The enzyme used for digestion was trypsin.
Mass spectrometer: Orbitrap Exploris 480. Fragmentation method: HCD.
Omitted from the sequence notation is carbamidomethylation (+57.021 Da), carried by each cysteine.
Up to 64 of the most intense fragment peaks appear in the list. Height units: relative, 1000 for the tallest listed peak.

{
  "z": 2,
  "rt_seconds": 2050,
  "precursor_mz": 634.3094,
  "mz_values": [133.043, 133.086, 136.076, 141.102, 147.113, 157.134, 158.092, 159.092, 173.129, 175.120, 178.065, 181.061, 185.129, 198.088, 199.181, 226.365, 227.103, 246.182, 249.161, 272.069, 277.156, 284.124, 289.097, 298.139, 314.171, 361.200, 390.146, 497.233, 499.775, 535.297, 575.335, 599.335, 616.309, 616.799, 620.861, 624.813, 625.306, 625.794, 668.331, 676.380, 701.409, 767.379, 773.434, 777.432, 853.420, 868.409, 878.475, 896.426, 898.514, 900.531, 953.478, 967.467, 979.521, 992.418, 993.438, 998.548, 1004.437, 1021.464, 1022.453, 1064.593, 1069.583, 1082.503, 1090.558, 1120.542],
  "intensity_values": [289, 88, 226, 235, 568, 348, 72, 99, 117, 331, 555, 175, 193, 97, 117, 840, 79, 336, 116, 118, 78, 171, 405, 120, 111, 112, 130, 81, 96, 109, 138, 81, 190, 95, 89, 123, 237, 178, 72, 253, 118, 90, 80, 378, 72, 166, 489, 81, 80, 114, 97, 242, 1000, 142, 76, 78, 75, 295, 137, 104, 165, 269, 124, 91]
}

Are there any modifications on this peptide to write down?
No reportable modification.

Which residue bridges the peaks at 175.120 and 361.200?
For a gap of 186.080, the match is tryptophan (W), with residue mass 186.079.

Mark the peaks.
{"y(1)": 175.120, "y(2)": 361.200, "y(4)": 575.335, "y(5)": 676.380, "y(6)": 777.432, "y(7)": 878.475, "y(8)": 979.521, "b(2)": 289.097, "b(3)": 390.146, "y(1)-NH3": 158.092, "y(9)-NH3": 1090.558, "b(2)-NH3": 272.069, "a(1)": 133.043, "parent-H2O^2": 625.306, "parent-NH3^2": 625.794, "immonium W": 159.092}

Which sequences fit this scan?
* CQTTTTTLWR (confidence 99%)

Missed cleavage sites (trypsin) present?
No missed sites.